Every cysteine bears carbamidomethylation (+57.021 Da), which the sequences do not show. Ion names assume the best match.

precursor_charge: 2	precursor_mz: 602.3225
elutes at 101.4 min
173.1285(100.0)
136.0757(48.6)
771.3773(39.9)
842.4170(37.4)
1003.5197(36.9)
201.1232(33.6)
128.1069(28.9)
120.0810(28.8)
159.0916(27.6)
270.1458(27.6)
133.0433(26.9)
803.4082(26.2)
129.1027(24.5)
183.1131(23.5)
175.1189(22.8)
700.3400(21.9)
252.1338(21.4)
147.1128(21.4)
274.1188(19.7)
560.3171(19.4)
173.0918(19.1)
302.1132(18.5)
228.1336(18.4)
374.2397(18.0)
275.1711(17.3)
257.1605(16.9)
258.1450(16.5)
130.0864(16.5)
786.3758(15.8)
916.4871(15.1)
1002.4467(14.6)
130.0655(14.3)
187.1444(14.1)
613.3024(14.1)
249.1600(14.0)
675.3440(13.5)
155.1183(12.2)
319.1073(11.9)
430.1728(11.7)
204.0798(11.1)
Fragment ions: a2+ (173.1285) | y8+ (1003.5197) | b2+ (201.1232) | imm. W (159.0916) | b3-H2O+ (270.1458) | y6+ (803.4082) | y1-H2O+ (129.1027) | b2-H2O+ (183.1131) | y1+ (147.1128) | DW-CO internal (274.1188) | y4+ (560.3171) | DW internal (302.1132) | VQ internal (228.1336) | y3+ (374.2397) | y2+ (275.1711) | y2-H2O+ (257.1605) | y2-NH3+ (258.1450) | y1-NH3+ (130.0864) | y6-NH3+ (786.3758) | y7+ (916.4871) | y5+ (675.3440) | QDW internal (430.1728)
Candidates:
1. VTSIQDWVQK (99%)
Chemical formula: C54H86N14O17; Matched intensity: 57%; Cleavages seen: 8 of 9; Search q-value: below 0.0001; Protein match: Haptoglobin (HP, P00738); Protein positions: 392-401; Protein's organism: Homo sapiens; Neutral mass: 1202.630 Da; Residues whose order the peaks leave open: V1-T2

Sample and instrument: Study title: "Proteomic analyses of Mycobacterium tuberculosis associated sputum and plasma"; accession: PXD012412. The study covers Mycobacterium tuberculosis and Homo sapiens. Sample conditions: extract: FASP tryptic digest. The proteins underwent trypsin digestion. Spectra were recorded on Q Exactive using HCD fragmentation.